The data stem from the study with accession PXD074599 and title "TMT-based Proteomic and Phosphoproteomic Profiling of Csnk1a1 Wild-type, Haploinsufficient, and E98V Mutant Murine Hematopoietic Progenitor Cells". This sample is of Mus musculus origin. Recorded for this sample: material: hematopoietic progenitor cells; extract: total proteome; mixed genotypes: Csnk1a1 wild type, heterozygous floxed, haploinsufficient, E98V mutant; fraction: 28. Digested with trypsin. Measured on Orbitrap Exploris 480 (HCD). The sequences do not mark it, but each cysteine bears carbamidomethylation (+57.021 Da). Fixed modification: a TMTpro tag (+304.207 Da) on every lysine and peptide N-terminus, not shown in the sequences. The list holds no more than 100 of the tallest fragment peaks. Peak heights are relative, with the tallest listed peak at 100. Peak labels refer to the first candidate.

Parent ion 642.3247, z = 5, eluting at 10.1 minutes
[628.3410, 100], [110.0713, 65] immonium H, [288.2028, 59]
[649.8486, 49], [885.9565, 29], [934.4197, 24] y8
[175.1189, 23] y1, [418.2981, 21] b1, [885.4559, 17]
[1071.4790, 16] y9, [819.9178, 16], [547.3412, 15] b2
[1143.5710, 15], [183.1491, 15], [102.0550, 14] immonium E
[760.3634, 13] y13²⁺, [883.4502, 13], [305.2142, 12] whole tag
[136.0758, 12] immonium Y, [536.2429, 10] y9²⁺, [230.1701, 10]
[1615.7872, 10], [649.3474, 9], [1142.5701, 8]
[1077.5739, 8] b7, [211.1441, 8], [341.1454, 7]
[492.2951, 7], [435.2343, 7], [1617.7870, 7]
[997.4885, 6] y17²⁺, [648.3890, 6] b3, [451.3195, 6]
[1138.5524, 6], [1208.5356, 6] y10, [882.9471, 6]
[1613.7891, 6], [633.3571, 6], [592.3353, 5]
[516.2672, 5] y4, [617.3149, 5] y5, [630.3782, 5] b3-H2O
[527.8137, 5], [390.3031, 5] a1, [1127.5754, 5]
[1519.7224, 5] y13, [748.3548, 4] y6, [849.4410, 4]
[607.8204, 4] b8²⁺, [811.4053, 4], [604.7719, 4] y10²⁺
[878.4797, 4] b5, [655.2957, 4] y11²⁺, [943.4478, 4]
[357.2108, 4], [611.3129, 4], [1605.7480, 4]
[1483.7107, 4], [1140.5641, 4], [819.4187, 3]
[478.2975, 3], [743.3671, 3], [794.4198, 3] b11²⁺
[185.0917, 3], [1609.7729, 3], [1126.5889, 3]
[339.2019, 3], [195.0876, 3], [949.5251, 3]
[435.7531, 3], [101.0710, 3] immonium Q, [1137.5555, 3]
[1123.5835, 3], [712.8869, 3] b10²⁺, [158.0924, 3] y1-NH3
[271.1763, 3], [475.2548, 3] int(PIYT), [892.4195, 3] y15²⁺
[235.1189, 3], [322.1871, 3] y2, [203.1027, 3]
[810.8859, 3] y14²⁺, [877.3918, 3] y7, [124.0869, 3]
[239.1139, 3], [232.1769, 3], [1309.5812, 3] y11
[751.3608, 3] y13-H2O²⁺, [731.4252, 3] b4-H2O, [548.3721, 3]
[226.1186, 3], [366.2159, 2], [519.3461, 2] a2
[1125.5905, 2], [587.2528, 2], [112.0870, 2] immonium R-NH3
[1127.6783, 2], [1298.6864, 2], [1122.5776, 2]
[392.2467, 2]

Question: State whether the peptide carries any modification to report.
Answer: No reportable modification.

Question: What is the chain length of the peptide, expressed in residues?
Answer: It has 25 residues.

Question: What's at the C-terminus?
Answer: It is arginine (R).

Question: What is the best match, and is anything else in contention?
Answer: LETTEAQHPIYTPLTHHGEMTGHFR
ID confidence: confident, 99%